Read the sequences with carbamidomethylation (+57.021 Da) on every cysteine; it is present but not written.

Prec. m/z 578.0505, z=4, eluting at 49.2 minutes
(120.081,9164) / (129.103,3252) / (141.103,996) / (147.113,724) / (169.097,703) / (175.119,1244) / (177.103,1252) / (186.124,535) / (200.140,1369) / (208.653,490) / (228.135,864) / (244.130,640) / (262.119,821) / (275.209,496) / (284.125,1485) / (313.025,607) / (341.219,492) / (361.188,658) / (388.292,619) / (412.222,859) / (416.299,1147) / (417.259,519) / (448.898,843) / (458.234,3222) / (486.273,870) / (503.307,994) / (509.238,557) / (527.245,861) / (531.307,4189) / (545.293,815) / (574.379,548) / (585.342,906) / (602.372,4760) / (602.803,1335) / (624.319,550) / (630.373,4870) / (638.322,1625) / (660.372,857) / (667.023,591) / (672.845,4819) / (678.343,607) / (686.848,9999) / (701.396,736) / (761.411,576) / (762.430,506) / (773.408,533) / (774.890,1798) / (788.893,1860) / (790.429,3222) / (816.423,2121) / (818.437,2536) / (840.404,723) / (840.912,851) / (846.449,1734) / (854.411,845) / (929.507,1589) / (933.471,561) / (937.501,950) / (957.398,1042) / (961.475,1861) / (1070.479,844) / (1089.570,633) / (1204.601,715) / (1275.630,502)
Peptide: RIFNVMGFPADKDWEDIKK
Confidence: 99%
Modifications: none; Monoisotopic mass: 2308.1674 Da; Precursor mass error: +2.4 ppm; Protein: Cyclin-dependent kinase 8 (CDK8, P49336); Protein's organism: Homo sapiens; Residues the ladder does not order: R1-F3, A10-K12, D13-D16
Fragment matches: 120.081 Imm-F, 129.103 y1-H2O, 147.113 y1, 275.209 y2, 284.125 internal-PAD, 361.188 internal-FNV, 388.292 y3, 412.222 internal-PADK, 417.259 b3, 448.898 y11(3+), 458.234 y7-H2O(2+), 503.307 a4, 527.245 internal-PADKD, 531.307 b4, 624.319 y10(2+), 630.373 b5, 672.845 y11(2+), 761.411 b6, 774.890 y13(2+), 818.437 b7, 840.404 y14(2+), 840.912 y14(2+) iso1, 933.471 y7

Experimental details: This one is from Homo sapiens. Peptides were fragmented with HCD.